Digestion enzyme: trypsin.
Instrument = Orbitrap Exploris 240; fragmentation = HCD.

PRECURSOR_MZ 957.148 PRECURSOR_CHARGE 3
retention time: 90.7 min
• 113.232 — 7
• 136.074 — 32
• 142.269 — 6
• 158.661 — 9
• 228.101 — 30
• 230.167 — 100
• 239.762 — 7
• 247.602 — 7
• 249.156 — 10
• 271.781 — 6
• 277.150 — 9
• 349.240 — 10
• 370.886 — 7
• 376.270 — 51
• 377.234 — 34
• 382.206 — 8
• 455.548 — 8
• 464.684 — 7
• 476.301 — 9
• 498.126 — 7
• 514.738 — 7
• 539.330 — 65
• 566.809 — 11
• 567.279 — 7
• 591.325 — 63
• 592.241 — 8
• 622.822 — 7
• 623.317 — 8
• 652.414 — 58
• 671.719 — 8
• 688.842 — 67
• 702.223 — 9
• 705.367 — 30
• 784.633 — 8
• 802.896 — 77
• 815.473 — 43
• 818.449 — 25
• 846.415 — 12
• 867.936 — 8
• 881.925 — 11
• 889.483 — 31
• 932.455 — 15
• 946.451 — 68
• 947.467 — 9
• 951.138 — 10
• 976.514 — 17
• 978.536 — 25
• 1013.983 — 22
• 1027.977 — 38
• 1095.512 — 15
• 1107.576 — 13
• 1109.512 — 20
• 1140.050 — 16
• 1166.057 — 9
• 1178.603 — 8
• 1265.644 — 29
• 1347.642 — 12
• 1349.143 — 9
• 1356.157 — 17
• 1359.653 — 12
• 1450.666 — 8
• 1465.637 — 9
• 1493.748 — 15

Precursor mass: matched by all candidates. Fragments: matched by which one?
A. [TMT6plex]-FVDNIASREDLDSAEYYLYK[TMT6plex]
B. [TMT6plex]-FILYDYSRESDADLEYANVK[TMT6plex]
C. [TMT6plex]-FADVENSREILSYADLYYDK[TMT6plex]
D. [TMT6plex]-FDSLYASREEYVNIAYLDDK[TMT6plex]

The answer is A. Ion types: b and y; matched: 24 for A, 2 for B, 2 for C and 2 for D.

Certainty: very high, 99%
Peak identities: 230.17 (cleaved tag); 802.90 (b12^2+); 946.45 (b15^2+); 688.84 (b10^2+); 539.33 (y2); 591.33 (b3); 652.41 (y3); 376.27 (y1); 815.47 (y4); 1027.98 (b16^2+); 377.23 (b1); 136.07 (imm Y); 889.48 (b6); 705.37 (b4); 1265.64 (y8); 978.54 (y5); 818.45 (b5); 1109.51 (b17^2+); 976.51 (b7); 1140.05 (y17^2+); 1493.75 (y10); 1107.58 (y6); 846.42 (b13^2+); 1359.65 (b10-NH3); 881.93 (b14^2+); 566.81 (b8^2+); 951.14 (p-H2O^3+); 349.24 (a1); 249.16 (internal YL-CO); 277.15 (internal YL); 1166.06 (b18^2+); 947.47 (y13^2+); 476.30 (b2); 1178.60 (y7); 622.82 (b9-NH3^2+)